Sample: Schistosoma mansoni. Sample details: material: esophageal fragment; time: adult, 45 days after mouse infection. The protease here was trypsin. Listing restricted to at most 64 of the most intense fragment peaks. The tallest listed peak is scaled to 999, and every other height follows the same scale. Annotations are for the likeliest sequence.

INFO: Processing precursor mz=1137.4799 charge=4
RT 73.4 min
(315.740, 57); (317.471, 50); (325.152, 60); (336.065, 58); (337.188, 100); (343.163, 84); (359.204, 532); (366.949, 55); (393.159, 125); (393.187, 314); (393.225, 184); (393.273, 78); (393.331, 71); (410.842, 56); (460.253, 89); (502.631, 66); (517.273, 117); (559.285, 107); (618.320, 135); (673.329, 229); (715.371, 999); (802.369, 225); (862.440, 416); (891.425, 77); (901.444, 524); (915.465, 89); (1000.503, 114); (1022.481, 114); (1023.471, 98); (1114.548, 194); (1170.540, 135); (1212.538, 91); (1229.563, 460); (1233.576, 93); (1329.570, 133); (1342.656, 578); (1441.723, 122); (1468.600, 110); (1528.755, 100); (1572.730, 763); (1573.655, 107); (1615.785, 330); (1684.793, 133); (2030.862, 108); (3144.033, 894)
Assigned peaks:
mz,ion
359.204,y(3)+ +PSR
460.253,y(4)+ +T
517.273,y(5)+ +G
618.320,y(6)+ +T
715.371,y(7)+ +P
862.440,y(8)+ +F
1022.481,y(9)+ +C(cam)
1329.570,y(11)+ +C(cam)F
343.163,b(3)+ +ENV
325.152,b(3)-H2O+
Best match: ENVEGDQC(cam)DQC(cam)KPGTFGLNIDYPLGC(cam)YSC(cam)FC(cam)FPTGTPSR (prob. 0.60)
Observed mass: 4545.890 Da
Apparently also in the isolation window: MSGC(cam)LSGLSAHQLGGQVISSVLDNVVENSNNPK, 3+, precursor 1137.89. Ions: y(5)+ 559.285, y(6)+ 673.329, y(7)+ 802.369, y(9)+ 1000.503, y(10)+ 1114.548, y(12)+ 1342.656, y(13)+ 1441.723, y(14)+ 1528.755, y(15)+ 1615.785